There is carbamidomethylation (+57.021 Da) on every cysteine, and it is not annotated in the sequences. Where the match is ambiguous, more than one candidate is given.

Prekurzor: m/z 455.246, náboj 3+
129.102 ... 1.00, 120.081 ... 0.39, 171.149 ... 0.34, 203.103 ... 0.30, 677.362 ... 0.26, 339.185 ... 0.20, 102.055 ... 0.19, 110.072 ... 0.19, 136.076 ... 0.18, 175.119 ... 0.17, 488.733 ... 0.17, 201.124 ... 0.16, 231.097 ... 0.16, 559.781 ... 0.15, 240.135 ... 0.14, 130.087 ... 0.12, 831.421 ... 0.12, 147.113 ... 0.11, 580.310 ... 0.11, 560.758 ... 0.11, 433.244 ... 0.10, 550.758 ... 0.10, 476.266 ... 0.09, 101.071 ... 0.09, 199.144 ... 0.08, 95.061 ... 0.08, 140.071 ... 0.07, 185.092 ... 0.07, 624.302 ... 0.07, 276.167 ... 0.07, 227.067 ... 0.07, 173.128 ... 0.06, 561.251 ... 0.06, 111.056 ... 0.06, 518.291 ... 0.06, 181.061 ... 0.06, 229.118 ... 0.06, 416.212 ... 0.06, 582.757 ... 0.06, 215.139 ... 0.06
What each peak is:
175.119  y1 +R
518.291  y4 +LET
831.421  y7 +PTD
416.212  y7++
276.167  b2 +FK
102.055  imm E
120.081  imm F
Match: FKEKPTDLETR
Confidence: 90%
Mods: none; Elemental formula: C60H98N16O20; Calculated mass: 1362.7143 Da; Backbone bonds with an ion: 4 of 10

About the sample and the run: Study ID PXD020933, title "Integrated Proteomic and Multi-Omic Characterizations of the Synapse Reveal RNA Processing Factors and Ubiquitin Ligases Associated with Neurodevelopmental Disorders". The study covers Homo sapiens and Mus musculus. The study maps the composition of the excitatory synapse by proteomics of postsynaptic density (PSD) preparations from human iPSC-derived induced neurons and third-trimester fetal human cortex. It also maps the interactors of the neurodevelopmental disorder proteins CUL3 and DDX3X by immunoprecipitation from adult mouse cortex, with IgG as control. Sample details: strain: hiPSC-derived induced neurons; material: induced neurons; time: 3 weeks; extract: postsynaptic density fraction. Peptides were produced with trypsin as the protease. How were the spectra acquired? On Q Exactive, using HCD.